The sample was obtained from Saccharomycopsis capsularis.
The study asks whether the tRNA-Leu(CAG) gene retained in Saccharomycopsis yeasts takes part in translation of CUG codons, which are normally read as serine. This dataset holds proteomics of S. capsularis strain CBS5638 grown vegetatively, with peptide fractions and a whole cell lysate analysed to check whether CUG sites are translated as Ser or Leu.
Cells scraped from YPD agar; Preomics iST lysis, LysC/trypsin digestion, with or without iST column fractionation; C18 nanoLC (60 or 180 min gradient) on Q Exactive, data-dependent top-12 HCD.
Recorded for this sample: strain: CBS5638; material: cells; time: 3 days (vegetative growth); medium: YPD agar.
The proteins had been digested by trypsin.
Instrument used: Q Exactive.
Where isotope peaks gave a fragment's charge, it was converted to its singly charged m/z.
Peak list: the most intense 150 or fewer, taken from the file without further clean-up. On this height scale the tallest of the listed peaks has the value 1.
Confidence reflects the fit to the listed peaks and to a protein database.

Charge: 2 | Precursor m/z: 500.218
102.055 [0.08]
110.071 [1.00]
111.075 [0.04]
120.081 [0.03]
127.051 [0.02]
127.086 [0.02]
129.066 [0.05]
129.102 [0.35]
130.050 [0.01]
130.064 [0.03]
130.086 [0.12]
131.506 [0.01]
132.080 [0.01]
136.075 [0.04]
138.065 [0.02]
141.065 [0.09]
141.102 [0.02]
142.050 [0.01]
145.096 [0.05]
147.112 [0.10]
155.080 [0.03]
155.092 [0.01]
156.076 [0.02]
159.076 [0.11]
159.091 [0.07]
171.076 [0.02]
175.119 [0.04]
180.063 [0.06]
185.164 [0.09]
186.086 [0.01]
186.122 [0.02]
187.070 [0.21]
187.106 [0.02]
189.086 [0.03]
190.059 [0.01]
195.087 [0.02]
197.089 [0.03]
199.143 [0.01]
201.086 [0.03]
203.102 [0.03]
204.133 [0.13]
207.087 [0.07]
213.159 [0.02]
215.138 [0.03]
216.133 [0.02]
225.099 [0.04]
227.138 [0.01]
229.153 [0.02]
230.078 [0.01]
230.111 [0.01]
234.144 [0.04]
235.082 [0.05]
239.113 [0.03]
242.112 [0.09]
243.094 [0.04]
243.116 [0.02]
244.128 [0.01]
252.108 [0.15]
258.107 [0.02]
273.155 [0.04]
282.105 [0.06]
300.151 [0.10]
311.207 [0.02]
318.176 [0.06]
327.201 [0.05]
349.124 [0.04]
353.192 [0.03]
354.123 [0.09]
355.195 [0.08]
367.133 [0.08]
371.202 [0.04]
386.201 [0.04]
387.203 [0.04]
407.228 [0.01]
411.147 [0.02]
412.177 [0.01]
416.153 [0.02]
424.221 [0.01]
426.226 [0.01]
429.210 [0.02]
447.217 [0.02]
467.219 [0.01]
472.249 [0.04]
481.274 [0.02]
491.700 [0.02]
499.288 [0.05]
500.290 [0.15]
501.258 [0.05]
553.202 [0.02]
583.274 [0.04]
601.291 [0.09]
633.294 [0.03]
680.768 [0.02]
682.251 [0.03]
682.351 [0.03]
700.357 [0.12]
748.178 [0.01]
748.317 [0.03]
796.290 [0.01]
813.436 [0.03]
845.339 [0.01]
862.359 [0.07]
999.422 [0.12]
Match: HNDWENGK (confident, 99%)
Modifications: none | Monoisotopic mass: 998.4206 Da | Explained intensity: 48% | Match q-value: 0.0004
Annotation:
m/z 147.11: y1
m/z 204.13: y2
m/z 318.18: y3
m/z 447.22: y4
m/z 633.29: y5
m/z 748.32: y6
m/z 862.36: y7
m/z 252.11: b2
m/z 367.13: b3
m/z 553.20: b4
m/z 682.25: b5
m/z 796.29: b6
m/z 129.10: y1-18
m/z 130.09: y1-17
m/z 186.12: y2-18
m/z 187.11: y2-17
m/z 429.21: y4-18
m/z 845.34: y7-17
m/z 235.08: b2-17
m/z 349.12: b3-18
m/z 491.70: precursor-17^2
m/z 999.42: precursor
m/z 416.15: int NDW
m/z 102.06: Imm-E
m/z 110.07: Imm-H
m/z 159.09: Imm-W
m/z 111.08: Imm-H+i